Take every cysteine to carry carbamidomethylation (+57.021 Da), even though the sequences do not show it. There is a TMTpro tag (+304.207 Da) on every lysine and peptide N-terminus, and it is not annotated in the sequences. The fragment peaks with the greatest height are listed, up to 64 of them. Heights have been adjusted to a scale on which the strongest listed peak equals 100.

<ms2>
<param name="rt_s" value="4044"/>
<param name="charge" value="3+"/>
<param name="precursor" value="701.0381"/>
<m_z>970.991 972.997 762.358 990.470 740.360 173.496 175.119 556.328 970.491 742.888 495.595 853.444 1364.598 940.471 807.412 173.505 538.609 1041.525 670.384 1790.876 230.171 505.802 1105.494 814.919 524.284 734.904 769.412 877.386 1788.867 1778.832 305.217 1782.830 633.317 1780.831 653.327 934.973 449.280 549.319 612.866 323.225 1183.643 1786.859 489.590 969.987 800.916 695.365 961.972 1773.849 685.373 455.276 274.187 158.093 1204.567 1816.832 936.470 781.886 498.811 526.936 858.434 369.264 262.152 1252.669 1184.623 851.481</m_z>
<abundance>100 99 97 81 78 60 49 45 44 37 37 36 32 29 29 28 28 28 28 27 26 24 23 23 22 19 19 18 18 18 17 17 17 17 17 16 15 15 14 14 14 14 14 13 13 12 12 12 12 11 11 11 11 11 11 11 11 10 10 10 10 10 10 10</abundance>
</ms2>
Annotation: 762.358 -> y6, 990.470 -> y8, 175.119 -> y1, 556.328 -> b4^2, 1364.598 -> y11, 670.384 -> b6^2, 1105.494 -> y9, 814.919 -> b8^2, 734.904 -> b7^2, 877.386 -> y7, 305.217 -> whole tag, 633.317 -> y5, 449.280 -> b2^2, 612.866 -> b5^2, 695.365 -> precursor-NH3^3, 455.276 -> y4-H2O, 274.187 -> y2, 158.093 -> y1-NH3, 1204.567 -> y10, 498.811 -> b3^2, 369.264 -> b1^2
First choice: KCVDIDECAQVR
P(correct): 99%
PTMs: only the fixed ones | Monoisotopic mass: 2100.0953 Da | Backbone bonds with an ion: 10 of 11 | Protein's organism: Mus musculus | Observed mass: 2100.092 Da

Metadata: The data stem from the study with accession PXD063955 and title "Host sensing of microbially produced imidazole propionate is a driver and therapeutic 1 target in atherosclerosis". The sample was taken from Mus musculus. The protein sample was treated with trypsin for digestion. MS/MS on Orbitrap Fusion, fragmentation by HCD.